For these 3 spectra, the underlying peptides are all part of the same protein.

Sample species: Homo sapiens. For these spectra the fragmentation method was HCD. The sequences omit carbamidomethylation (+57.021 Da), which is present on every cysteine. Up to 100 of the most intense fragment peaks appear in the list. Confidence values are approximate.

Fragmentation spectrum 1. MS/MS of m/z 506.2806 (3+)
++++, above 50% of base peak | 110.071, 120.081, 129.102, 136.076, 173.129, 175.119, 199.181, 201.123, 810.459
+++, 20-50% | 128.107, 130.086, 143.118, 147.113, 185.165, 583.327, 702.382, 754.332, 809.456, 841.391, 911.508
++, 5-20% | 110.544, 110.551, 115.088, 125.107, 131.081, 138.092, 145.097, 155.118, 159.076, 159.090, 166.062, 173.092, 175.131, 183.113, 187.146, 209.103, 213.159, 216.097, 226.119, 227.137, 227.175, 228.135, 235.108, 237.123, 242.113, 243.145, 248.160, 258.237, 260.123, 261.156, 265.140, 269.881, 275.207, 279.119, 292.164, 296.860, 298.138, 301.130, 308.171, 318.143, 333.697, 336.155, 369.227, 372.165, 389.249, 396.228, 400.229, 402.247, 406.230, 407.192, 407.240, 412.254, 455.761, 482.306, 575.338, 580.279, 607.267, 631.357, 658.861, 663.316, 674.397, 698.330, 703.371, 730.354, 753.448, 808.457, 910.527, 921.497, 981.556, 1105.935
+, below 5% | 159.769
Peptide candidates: {"LSATYAVHVWNKK": 0.99}
Peaks accounted for:
imm. H: 110.071
y1-H2O: 129.102
y1-NH3: 130.086
imm. Y: 136.076
y1: 147.113
imm. W: 159.090
a2: 173.129
b2-H2O: 183.113
b2: 201.123
SAT-H2O internal: 242.113
SAT internal: 260.123
y2: 275.207
AVH internal: 308.171
ATY-H2O internal: 318.143
ATY internal: 336.155
y3: 389.249
y6^2: 406.230
ATYA internal: 407.192
AVHV internal: 407.240
y7^2: 455.761
y4: 575.338
y11^2: 658.861
y5: 674.397
y12^2: 702.382
y7: 910.527
y8: 981.556

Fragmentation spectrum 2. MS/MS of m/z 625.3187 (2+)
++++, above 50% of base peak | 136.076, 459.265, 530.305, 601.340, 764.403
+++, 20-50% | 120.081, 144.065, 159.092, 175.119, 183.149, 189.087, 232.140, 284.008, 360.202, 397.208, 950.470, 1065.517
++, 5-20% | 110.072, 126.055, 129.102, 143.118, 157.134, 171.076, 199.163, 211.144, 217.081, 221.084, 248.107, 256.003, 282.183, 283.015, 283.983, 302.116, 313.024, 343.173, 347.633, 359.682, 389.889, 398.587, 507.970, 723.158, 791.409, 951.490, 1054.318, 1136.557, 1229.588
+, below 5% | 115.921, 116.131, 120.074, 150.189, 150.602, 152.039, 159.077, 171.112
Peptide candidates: {"LADWYAAVQGR": 0.99}
Peaks accounted for:
imm. Y: 136.076
AV-CO internal: 143.118
a2: 157.134
imm. W: 159.092
AV internal: 171.112
y1: 175.119
y2: 232.140
DW internal: 302.116
y3-NH3: 343.173
y3: 360.202
y4: 459.265
y5: 530.305
y6: 601.340
y7: 764.403
y8: 950.470
y9: 1065.517
y10: 1136.557

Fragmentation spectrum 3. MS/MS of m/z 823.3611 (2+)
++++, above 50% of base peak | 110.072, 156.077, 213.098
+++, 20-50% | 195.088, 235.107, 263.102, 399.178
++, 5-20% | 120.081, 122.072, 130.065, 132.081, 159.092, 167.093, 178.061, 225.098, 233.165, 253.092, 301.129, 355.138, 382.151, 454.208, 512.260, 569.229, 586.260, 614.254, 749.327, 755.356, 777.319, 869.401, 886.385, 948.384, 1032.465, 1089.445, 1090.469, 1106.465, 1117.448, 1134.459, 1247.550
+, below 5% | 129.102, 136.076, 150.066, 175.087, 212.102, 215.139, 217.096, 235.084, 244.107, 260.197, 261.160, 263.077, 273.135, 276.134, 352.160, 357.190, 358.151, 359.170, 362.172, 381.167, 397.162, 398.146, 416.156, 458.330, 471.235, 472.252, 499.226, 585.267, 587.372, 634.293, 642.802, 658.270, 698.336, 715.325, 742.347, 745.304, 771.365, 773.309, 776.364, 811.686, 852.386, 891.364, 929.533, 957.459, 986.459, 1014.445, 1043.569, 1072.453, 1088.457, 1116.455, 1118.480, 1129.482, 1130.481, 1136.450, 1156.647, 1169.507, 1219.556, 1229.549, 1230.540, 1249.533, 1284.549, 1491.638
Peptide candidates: {"DFVDHYNGWIWGH": 0.99}
Peaks accounted for:
imm. H: 110.072
imm. F: 120.081
imm. Y: 136.076
y1: 156.077
imm. W: 159.092
y2-H2O: 195.088
y2: 213.098
DH-CO internal: 225.098
a2: 235.107
GW internal: 244.107
DH internal: 253.092
b2: 263.102
HY-CO internal: 273.135
HY internal: 301.129
VDH internal: 352.160
GWI internal: 357.190
NGW internal: 358.151
b3: 362.172
y3-H2O: 381.167
y3: 399.178
DHY internal: 416.156
NGWI internal: 471.235
FVDH internal: 499.226
y4: 512.260
y9^2: 585.267
a5: 586.260
b5: 614.254
y5: 698.336
a6: 749.327
y6: 755.356
b6: 777.319
y7-NH3: 852.386
y7: 869.401
b7: 891.364
b8: 948.384
y8: 1032.465
a9: 1106.465
b9-H2O: 1116.455
b9-NH3: 1117.448
b9: 1134.459
a10: 1219.556
b10-H2O: 1229.549
b10: 1247.550
y10: 1284.549

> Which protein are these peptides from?
Lactosylceramide 4-alpha-galactosyltransferase (A4GALT, Q9NPC4).

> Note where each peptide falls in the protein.
LADWYAAVQGR (155-165), DFVDHYNGWIWGH (236-248), LSATYAVHVWNKK (308-320).

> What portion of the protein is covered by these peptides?
Coverage by residue: 37 of 353 (10%).